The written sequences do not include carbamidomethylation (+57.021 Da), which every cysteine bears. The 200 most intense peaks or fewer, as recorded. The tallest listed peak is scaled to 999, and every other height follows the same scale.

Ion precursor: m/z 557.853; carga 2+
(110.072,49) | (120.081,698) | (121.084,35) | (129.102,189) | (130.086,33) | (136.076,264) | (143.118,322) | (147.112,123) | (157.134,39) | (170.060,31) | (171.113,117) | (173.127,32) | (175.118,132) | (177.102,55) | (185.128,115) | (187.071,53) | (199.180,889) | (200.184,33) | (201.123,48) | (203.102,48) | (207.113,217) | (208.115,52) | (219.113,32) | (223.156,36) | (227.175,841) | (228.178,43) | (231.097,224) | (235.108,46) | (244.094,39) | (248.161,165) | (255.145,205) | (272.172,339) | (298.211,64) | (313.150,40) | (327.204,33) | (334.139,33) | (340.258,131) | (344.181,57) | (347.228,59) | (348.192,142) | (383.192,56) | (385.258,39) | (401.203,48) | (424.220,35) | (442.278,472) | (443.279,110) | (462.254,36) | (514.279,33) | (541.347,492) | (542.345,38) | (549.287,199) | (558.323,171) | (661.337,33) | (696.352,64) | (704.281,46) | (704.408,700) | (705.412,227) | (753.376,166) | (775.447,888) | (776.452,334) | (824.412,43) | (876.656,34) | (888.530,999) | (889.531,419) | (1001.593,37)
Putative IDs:
  LLLAYVGIPR, probability 99%
Calculated monoisotopic mass: 1113.6910 Da | Explained intensity: 73% | Backbone bonds with an ion: 8 of 9 | Precursor neutral mass: 1113.691 Da
Peak identities: {"175.118": "y1", "272.172": "y2", "385.258": "y3", "442.278": "y4", "541.347": "y5", "704.408": "y6", "775.447": "y7", "888.530": "y8", "227.175": "b2", "340.258": "b3", "255.145": "y2-NH3", "199.180": "a2", "143.118": "internal GI-CO", "157.134": "internal LA-CO", "171.113": "internal GI", "185.128": "internal LA", "207.113": "internal AY-CO", "235.108": "internal AY", "298.211": "internal LLA", "348.192": "internal LAY", "136.076": "imm. Y", "200.184": "a2 iso1", "208.115": "internal AY-CO iso1", "228.178": "b2 iso1", "443.279": "y4 iso1", "705.412": "y6 iso1", "776.452": "y7 iso1", "889.531": "y8 iso1"}

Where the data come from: The proteins had been digested by trypsin. Spectra from Q Exactive.